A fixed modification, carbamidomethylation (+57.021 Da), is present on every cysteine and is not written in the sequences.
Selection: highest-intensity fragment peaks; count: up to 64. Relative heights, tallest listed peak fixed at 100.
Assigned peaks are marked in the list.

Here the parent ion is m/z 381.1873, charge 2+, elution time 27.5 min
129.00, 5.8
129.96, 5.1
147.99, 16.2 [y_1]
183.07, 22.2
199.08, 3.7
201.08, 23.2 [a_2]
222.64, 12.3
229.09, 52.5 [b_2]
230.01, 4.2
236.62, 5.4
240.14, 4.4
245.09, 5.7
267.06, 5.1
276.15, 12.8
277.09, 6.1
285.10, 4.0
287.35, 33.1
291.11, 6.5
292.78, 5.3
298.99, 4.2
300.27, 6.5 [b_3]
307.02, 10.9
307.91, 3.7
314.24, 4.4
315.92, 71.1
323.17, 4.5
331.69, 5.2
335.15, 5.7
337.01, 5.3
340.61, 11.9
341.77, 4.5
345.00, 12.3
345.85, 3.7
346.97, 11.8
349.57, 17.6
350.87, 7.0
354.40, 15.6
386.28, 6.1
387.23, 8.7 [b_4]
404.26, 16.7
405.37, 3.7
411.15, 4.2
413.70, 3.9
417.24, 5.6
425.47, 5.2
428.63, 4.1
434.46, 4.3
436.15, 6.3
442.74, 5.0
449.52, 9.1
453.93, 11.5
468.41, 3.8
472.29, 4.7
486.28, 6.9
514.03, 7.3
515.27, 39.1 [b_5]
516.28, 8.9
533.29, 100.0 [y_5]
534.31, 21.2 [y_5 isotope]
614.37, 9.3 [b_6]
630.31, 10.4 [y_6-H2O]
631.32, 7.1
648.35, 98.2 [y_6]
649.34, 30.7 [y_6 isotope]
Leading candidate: LDASQVE (80%); else LDVSQAE (15%)
Another sequence also explains some of the peaks.

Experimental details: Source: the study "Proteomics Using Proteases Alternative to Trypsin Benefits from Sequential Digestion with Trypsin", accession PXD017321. Taxon: Schizosaccharomyces pombe OY26. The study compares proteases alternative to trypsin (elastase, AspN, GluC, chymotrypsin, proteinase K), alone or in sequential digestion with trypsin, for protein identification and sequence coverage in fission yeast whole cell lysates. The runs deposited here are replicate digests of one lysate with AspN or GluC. The proteins were cleaved with Glu-C. Spectra were acquired by CID fragmentation; the instrument was LTQ Orbitrap Elite. Fragments were measured at unit resolution, so match them within 0.5 m/z.